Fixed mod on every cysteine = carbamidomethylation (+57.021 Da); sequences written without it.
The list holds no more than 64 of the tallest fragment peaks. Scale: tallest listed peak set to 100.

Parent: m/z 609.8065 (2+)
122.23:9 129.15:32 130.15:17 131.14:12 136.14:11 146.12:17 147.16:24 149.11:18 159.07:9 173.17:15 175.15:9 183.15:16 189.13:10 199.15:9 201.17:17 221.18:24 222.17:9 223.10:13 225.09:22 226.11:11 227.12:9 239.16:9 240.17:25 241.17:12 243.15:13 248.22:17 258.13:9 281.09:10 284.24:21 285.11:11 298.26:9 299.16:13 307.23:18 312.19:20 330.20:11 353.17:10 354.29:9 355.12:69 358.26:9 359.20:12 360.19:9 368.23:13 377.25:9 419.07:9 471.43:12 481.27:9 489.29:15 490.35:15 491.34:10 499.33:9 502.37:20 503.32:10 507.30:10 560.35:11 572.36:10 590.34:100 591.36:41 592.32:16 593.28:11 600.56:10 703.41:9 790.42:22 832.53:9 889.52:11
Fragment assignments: 147.16: y1; 307.23: y2; 590.34: y5; 703.41: y6; 790.42: y7; 889.52: y8; 201.17: b2; 330.20: b3; 129.15: y1-18; 183.15: b2-18; 312.19: b3-18; 173.17: a2; 591.36: y5 M+1
ID: LSEVSIPGECK - 99%
Modifications: only the fixed ones | Elemental formula: C51H87N13O19S | Monoisotopic mass: 1217.5962 Da | Explained intensity: 33% | Cleavages seen: 7 of 10 | From protein: Uncharacterized protein (Tb11.01.5480, Q382E6) | Protein positions: 157-167 | Organism: Trypanosoma brucei | Stretches of unproven order: L1-S2, P7-E9

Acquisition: Species sampled: Trypanosoma brucei. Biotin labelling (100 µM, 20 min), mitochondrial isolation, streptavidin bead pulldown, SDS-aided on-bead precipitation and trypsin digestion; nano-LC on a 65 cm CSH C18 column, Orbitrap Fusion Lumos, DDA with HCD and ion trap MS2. Experimental condition: strain: procyclic form 29-13; material: mitochondrial extract; extract: streptavidin pulldown of biotinylated proteins; genotype: RESC8-TurboID, RESC14 RNAi. Protease used: trypsin. MS2 spectra: HCD, acquired on Orbitrap Fusion Lumos. Fragments were measured at unit resolution, so match them within 0.5 m/z.